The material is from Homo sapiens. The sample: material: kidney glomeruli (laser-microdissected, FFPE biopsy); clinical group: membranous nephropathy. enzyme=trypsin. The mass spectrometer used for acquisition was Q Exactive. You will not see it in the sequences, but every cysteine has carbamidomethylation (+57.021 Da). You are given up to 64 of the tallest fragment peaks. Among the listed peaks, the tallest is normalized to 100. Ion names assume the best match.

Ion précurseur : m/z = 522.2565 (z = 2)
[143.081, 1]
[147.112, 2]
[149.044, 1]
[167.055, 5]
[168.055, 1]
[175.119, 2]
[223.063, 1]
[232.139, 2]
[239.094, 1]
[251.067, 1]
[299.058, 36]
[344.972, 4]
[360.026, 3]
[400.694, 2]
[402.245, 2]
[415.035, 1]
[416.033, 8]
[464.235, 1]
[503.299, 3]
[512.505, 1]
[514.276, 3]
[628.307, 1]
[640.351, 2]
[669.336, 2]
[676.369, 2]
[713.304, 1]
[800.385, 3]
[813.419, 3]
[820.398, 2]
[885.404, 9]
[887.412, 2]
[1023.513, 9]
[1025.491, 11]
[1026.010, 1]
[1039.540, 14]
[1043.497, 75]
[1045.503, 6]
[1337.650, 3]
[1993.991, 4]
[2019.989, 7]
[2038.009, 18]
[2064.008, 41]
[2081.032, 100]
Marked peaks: y1 +R (175.119); y2 +G (232.139); y4 +AV (402.245); y5 +T (503.299); y6 +H (640.351); y7 +C (800.385); y7++ (400.694); y8 +S (887.412); b6 (713.304); parent (1043.497)
Proposed sequence: K(fo)SCHTAVGR
Confidence: about even, 40%